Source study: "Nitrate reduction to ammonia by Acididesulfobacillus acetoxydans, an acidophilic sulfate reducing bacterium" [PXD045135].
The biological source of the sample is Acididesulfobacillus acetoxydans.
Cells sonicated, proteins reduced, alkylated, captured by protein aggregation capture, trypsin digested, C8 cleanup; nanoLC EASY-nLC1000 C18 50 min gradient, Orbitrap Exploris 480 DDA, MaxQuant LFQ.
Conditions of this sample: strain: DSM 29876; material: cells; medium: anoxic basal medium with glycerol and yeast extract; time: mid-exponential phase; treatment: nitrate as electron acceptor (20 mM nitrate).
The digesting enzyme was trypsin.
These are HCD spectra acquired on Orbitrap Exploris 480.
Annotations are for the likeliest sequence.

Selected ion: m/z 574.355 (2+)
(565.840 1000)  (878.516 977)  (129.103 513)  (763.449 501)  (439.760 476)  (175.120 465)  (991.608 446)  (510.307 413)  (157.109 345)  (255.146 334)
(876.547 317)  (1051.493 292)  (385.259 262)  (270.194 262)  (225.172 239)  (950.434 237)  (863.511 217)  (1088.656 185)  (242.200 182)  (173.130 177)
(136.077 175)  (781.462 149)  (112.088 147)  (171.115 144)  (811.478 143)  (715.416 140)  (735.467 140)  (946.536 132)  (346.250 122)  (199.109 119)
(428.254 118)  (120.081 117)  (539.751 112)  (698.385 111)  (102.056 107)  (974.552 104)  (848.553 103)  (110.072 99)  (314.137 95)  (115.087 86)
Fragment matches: 175.120 [y1]; 385.259 [y3]; 781.462 [y7]; 878.516 [y8]; 439.760 [y8^2]; 991.608 [y9]; 270.194 [b2]; 763.449 [b7]; 876.547 [b8]; 157.109 [y1-H2O]; 255.146 [y2-NH3]; 242.200 [a2]; 565.840 [parent-NH3^2]; 171.115 [int(GL)]; 102.056 [imm E]; 112.088 [imm R-NH3]
Proposed peptide: RLPPGLELPR, probability 99%
Modifications: none
Elemental formula: C52H90N16O13
Calculated monoisotopic mass: 1146.6873 Da
Matched intensity: 59%
Bond coverage: 6 of 9
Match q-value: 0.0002
Protein match: NH(3)-dependent NAD(+) synthetase (nadE, A0A8S0XAR9)
Organism: Acididesulfobacillus acetoxydans